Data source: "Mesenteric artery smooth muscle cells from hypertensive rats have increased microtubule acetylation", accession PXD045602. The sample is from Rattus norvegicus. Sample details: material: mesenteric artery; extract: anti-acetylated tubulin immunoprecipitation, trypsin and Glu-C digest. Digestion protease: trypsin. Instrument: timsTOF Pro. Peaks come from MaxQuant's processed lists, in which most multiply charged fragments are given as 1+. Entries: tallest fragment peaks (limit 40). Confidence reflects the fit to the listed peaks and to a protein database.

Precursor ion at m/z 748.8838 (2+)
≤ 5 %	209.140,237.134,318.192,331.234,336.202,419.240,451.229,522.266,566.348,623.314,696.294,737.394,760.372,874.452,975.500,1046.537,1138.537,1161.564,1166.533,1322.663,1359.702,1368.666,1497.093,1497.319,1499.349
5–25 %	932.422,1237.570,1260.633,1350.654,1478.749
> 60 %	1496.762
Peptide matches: {"HVVDATHGDPHALK": "very high, 99%"}
Modifications: none
Chemical formula: C65H101N21O20
Calculated mass: 1495.7532 Da
Precursor mass error: -0.1 ppm
Backbone bonds with an ion: 11 of 13
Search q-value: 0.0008
Observed mass: 1495.753 Da
Order not fixed by the main ion series: G8-D9, P10-H11
Fragment ions: 209.14 = a2, 237.13 = b2, 318.19 = b3-H2O, 331.23 = y3, 336.20 = b3, 419.24 = int(PHAL), 451.23 = b4, 522.27 = b5, 623.31 = b6, 737.39 = y7, 760.37 = b7, 874.45 = y8, 932.42 = b9, 975.50 = y9, 1046.54 = y10, 1138.54 = a11, 1161.56 = y11, 1166.53 = b11, 1237.57 = b12, 1260.63 = y12, 1322.66 = a13, 1350.65 = b13, 1359.70 = y13, 1496.76 = precursor